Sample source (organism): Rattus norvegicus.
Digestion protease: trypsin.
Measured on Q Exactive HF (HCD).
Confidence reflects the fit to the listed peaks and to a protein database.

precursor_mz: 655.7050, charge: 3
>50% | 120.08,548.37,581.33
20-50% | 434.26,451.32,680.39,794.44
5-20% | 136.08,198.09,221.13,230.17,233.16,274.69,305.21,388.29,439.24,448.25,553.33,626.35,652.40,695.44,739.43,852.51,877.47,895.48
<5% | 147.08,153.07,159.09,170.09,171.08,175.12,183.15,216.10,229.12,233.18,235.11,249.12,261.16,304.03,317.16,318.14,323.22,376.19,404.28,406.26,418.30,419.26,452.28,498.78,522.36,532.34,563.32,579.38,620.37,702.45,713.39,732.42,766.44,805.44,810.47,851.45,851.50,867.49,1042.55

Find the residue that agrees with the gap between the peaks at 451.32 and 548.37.
The difference is 97.05, which corresponds to proline (P), residue mass 97.05.

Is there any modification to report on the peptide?
Yes, it has a TMTpro tag on the N-terminus and a TMTpro tag on K11.

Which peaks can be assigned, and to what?
| m/z | ion |
|---|---|
| 451.32 | y1 |
| 548.37 | y2 |
| 274.69 | y2++ |
| 695.44 | y3 |
| 810.47 | y4 |
| 434.26 | b1 |
| 581.33 | b2 |
| 680.39 | b3 |
| 794.44 | b4 |
| 895.48 | b5 |
| 1042.55 | b6 |
| 563.32 | b2-H2O |
| 877.47 | b5-H2O |
| 406.26 | a1 |
| 553.33 | a2 |
| 652.40 | a3 |
| 766.44 | a4 |
| 867.49 | a5 |
| 198.09 | internal NT-H2O |
| 216.10 | internal NT |
| 221.13 | internal TF-CO |
| 229.12 | internal ID |
| 233.16 | internal FI-CO |
| 249.12 | internal TF |
| 261.16 | internal FI |
| 376.19 | internal FID |
| 120.08 | F immonium |
| 305.21 | cleaved tag |

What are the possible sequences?
(tmtpro)-EFVNTFIDFPK(tmtpro) (prob. 99%)

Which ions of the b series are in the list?
b1, b2, b3, b4, b5 and b6.

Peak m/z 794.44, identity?
The signal at m/z 794.44 is annotated b4: the first 4 residues (EFVN), charge 1+.